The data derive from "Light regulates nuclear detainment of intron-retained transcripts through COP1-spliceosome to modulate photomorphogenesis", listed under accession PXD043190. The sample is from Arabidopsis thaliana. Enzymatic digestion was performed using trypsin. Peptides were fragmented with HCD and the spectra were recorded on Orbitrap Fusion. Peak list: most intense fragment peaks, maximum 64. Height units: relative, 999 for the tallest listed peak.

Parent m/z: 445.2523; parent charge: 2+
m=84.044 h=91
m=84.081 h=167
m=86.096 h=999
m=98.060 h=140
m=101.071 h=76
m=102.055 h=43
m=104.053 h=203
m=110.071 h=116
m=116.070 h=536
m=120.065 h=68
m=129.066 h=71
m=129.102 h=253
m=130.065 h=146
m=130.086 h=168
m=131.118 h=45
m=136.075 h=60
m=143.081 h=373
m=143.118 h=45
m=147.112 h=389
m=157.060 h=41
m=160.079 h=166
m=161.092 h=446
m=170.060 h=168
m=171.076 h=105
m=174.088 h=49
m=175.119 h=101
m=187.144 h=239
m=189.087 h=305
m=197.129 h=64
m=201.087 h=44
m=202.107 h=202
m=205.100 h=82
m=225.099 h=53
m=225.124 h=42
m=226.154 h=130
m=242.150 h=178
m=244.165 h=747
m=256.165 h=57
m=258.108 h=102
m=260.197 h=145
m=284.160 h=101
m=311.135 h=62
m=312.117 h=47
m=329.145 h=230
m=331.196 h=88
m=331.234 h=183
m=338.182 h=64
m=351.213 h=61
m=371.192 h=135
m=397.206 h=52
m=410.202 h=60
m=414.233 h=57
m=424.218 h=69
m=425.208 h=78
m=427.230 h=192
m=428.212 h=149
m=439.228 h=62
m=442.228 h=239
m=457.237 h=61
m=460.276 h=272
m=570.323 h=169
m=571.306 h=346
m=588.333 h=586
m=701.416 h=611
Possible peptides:
1. STIQEAIK - 99%
Elemental formula: C38H68N10O14
Calculated mass: 888.4916 Da
Mass error: -1.8 ppm
Backbone bonds with an ion: 6 of 7
Measured neutral mass: 888.490 Da
Residues the ladder does not order: S1-T2
Ions assigned: {"84.044": "imm. E-H2O", "84.081": "imm. K-NH3", "86.096": "imm. L/I", "101.071": "imm. Q", "102.055": "imm. E", "129.102": "y1-H2O", "130.086": "y1-NH3", "147.112": "y1", "161.092": "a2", "171.076": "b2-H2O", "189.087": "b2", "201.087": "internal-EA", "242.150": "internal-IQ", "258.108": "internal-QE", "260.197": "y2", "284.160": "b3-H2O", "311.135": "internal-QEA-H2O", "329.145": "internal-QEA", "331.234": "y3", "351.213": "y6 2+", "371.192": "internal-IQE", "442.228": "internal-IQEA", "460.276": "y4", "570.323": "y5-H2O", "571.306": "y5-NH3", "588.333": "y5", "701.416": "y6"}